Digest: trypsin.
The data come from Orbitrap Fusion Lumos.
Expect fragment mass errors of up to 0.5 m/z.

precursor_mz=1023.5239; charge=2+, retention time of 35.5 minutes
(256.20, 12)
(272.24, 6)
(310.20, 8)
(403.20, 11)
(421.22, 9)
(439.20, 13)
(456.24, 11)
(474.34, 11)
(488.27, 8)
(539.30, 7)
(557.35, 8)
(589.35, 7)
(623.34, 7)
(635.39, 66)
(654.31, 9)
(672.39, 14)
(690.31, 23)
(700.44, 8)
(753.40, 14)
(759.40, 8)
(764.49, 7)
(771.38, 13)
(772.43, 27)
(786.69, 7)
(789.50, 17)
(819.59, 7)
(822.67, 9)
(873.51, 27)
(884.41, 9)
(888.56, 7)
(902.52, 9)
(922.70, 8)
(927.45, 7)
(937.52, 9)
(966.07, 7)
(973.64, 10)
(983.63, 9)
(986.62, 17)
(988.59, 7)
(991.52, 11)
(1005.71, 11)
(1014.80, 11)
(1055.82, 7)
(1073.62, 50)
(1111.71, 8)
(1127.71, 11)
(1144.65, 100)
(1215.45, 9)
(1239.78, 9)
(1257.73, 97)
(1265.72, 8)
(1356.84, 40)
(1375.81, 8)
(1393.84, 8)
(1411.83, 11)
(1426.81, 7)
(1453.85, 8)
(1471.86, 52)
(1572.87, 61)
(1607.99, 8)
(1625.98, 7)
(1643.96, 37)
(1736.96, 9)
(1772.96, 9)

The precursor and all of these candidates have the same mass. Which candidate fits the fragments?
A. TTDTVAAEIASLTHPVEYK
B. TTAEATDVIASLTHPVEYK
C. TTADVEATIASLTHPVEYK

Answer: B, TTAEATDVIASLTHPVEYK. Matched b and y ions per candidate: 18 for A, 26 for B and 18 for C.

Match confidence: 0.99
Fragment annotation: y2 = 310.20; y3 = 439.20; y5 = 635.39; y6 = 772.43; y7 = 873.51; y8 = 986.62; y9 = 1073.62; y10 = 1144.65; y11 = 1257.73; y12 = 1356.84; y13 = 1471.86; y14 = 1572.87; y15 = 1643.96; y15^2 = 822.67; y16 = 1772.96; y17^2 = 922.70; b4 = 403.20; b5 = 474.34; b7 = 690.31; b8 = 789.50; b9 = 902.52; b14 = 1411.83; b16 = 1607.99; b17 = 1736.96; y3-H2O = 421.22; y10-NH3 = 1127.71; y11-H2O = 1239.78; y13-H2O = 1453.85; y15-H2O = 1625.98; b3-H2O = 256.20; b5-H2O = 456.24; b6-H2O = 557.35; b7-H2O = 672.39; b8-H2O = 771.38; b9-H2O = 884.41; b14-H2O = 1393.84; p-H2O^2 = 1014.80